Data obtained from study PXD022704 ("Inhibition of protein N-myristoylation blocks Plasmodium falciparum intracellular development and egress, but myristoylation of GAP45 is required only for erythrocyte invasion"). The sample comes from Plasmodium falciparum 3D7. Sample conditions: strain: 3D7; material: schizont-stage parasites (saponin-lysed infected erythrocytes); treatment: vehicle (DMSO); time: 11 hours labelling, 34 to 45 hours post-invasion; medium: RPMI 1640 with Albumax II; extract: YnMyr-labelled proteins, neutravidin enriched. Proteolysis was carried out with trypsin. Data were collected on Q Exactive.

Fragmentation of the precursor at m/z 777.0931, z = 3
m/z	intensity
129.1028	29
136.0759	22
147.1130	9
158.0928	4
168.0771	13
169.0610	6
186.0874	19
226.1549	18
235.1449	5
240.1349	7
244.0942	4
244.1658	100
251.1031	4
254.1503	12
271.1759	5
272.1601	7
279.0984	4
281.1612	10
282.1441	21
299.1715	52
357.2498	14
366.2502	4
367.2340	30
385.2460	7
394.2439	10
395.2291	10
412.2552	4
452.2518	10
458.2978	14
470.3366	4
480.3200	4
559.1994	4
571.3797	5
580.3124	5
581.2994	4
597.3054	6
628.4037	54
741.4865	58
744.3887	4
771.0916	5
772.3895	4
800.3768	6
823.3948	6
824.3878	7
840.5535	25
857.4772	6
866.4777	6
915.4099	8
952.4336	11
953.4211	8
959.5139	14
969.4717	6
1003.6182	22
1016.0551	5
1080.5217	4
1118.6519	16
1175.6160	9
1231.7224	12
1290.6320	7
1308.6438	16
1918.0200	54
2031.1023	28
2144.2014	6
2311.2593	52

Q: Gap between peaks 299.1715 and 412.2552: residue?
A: Spacing 113.0837 -> leucine or isoleucine (L/I), residue mass 113.0841.

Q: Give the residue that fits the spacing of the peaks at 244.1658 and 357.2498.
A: The gap comes to 113.0840. The residue that fits is leucine or isoleucine (L/I), residue mass 113.0841.

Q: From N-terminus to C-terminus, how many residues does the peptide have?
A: Number of residues: 21.

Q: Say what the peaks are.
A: y2 (244.1658) | y7 (741.4865) | y6 (628.4037) | y17 (1918.0200) | b3 (299.1715) | y1-H2O (129.1028) | y18 (2031.1023) | y8 (840.5535) | y9 (1003.6182) | immonium Y (136.0759) | b3-NH3 (282.1441) | b2 (186.0874) | y2-H2O (226.1549) | y10 (1118.6519) | b12-H2O (1308.6438) | y4 (458.2978) | y3 (357.2498) | y17 2+ (959.5139) | b2-H2O (168.0771) | GLT-H2O internal (254.1503) | y11 (1231.7224) | b9-H2O (952.4336) | b3-H2O (281.1612) | b5-NH3 (452.2518) | b4-H2O (394.2439) | b4-NH3 (395.2291) | y1 (147.1130) | b9-NH3 (953.4211) | GLT internal (272.1601) | LGLT internal (385.2460) | y15-H2O 2+ (857.4772) | b8-H2O (823.3948) | y15 2+ (866.4777) | b2-NH3 (169.0610) | y19 (2144.2014) | precursor-H2O 3+ (771.0916) | y5 (571.3797) | b6-H2O (580.3124) | a3 (271.1759) | y18 2+ (1016.0551) | b6-NH3 (581.2994) | a2 (158.0928) | DY internal (279.0984) | DY-CO internal (251.1031) | b4 (412.2552) | EN internal (244.0942)

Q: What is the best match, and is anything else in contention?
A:
1. QGLLGENEEKLDYVLGLTLPK - firm, 99%

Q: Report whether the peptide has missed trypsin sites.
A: Count: 1. Location: after K10.

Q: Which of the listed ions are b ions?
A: b2, b3 and b4.